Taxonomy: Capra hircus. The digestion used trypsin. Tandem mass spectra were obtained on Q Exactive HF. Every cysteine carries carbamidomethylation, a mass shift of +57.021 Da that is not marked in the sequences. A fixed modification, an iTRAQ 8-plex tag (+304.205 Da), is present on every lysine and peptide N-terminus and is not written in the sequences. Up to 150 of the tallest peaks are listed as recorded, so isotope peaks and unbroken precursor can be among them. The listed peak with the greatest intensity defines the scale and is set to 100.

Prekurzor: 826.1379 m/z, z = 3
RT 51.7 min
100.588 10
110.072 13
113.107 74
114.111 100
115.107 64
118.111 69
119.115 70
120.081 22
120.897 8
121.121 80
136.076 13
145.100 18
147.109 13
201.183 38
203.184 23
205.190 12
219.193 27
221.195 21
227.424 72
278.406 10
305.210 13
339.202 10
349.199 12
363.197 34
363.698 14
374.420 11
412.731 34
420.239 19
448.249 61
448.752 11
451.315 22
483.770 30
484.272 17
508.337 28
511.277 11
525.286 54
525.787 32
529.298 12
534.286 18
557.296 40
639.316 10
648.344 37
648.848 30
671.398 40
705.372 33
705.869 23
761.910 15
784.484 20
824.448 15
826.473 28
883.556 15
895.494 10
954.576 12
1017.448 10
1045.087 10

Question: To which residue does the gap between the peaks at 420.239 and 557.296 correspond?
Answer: Gap: 137.057 | Match: histidine (H) | Residue mass: 137.059

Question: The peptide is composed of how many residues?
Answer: Residue count: 18.

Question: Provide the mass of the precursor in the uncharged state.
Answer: First m/z − 1.00728, then × 3: 2475.392 Da.

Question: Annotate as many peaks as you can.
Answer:
y1 +K 451.315
y2 +G 508.337
y3 +Y 671.398
y4 +L 784.484
y5 +V 883.556
y6 +A 954.576
b1 +D 420.239
b2 +H 557.296
b4++ +PA 363.197
b5 +V 824.448
b5++ 412.731
b6 +A 895.494
b6++ 448.249
b7++ +A 483.770
b8++ +T 534.286
b10++ +LN(deam) 648.344
b11++ +N 705.372
b12++ +L 761.910
b8-H2O++ 525.286
a2 529.298
internal-PAVA 339.202
immonium H 110.072
immonium Y 136.076
tag ion 305.210
reporter 113.107
reporter 114.111
reporter 115.107
reporter 118.111
reporter 119.115
reporter 121.121
b4++ isotope 363.698
b6++ isotope 448.752
b7++ isotope 484.272
b8-H2O++ isotope 525.787
b10++ isotope 648.848
b11++ isotope 705.869

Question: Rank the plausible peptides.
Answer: {"DHPAVAATLN(deam)NLAVLYGK": "90%", "DHPAVAATLNN(deam)LAVLYGK": "5%"}

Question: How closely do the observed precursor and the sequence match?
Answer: Taking 826.1388 as the calculated m/z, the error equals -1.1 ppm.

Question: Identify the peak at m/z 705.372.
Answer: It is b11++ at m/z 705.372: the first 11 residues (DHPAVAATLNN), charge 2+.

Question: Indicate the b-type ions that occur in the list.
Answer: b1, b2, b4, b5, b6, b7, b8, b10, b11 and b12.

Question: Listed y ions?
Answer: y1, y2, y3, y4, y5 and y6.